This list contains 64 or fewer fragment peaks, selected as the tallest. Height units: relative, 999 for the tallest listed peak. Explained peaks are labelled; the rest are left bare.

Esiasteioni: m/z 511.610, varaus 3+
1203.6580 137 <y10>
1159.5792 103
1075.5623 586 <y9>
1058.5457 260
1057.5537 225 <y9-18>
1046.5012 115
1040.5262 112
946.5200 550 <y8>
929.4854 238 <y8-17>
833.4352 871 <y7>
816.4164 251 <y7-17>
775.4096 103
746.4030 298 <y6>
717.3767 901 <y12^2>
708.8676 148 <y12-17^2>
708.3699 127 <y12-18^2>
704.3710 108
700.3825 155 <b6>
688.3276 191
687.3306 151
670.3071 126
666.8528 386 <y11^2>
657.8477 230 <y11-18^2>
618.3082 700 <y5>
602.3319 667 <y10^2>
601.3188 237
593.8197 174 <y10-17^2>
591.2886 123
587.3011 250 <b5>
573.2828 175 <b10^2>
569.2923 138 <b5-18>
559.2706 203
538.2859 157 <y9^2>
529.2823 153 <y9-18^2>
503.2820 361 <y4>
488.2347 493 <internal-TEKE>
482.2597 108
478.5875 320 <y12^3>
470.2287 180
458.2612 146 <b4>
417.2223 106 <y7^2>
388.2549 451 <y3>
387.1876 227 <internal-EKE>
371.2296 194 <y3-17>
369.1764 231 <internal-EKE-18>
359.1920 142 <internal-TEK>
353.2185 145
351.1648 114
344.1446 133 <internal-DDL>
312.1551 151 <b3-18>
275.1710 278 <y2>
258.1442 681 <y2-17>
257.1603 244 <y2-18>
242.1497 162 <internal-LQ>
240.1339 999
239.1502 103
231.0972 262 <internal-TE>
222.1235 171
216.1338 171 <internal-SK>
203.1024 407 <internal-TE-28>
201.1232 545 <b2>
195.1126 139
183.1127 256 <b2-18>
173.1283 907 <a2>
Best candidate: VTEKEISKDDLQK, probability 0.99
PTMs: none | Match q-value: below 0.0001 | Source protein: Trigger factor (tig, Q5LR43) | Location: 423-435 | Organism: Ruegeria pomeroyi | Order not fixed by the main ion series: Q12-K13

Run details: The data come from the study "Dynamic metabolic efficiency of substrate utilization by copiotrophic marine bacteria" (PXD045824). The study's record names Alteromonas macleodii and Ruegeria pomeroyi DSS-3. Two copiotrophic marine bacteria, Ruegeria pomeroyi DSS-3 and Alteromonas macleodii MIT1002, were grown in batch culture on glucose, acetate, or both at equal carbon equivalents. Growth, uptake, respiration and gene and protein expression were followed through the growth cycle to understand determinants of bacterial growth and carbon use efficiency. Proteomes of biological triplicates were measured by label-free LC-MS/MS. The sample: strain: DSS-3; material: cells; medium: glucose + acetate. Digest: trypsin. The mass spectrometer was Orbitrap Fusion.